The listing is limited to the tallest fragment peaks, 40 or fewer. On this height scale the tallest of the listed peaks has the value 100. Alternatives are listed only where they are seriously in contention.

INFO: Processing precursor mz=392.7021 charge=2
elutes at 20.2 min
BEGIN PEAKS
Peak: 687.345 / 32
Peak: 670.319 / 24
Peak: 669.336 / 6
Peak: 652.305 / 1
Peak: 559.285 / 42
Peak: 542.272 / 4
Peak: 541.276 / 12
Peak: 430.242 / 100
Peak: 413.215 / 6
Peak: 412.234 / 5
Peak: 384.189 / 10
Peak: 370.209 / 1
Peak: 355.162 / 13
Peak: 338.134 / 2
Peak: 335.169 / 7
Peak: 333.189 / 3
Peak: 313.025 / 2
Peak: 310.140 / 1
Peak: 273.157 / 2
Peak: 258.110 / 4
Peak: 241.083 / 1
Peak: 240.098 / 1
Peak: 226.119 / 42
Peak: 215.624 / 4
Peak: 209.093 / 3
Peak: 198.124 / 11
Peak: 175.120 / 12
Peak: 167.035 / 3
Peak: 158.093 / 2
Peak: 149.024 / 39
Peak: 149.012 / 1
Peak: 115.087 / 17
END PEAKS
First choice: PQEPSAR, high
Molecular formula: C32H53N11O12; Theoretical neutral mass: 783.3875 Da; Precursor error: +2.7 ppm; Explained intensity: 82%; Organism: Homo sapiens; Measured neutral mass: 783.390 Da; Order not fixed by the main ion series: S5-A6
Labelled peaks:
ion	m/z
y1	175.120
y3	333.189
y4	430.242
y4 2+	215.624
y5	559.285
y6	687.345
b2	226.119
b3	355.162
y1-NH3	158.093
y4-H2O	412.234
y4-NH3	413.215
y5-H2O	541.276
y6-H2O	669.336
y6-NH3	670.319
y6-H2O 2+	335.169
b2-NH3	209.093
b3-NH3	338.134
a2	198.124
precursor-NH3 2+	384.189
QE-H2O internal	240.098
QE internal	258.110

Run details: The sample originates from Homo sapiens. Peptide fragmentation: HCD.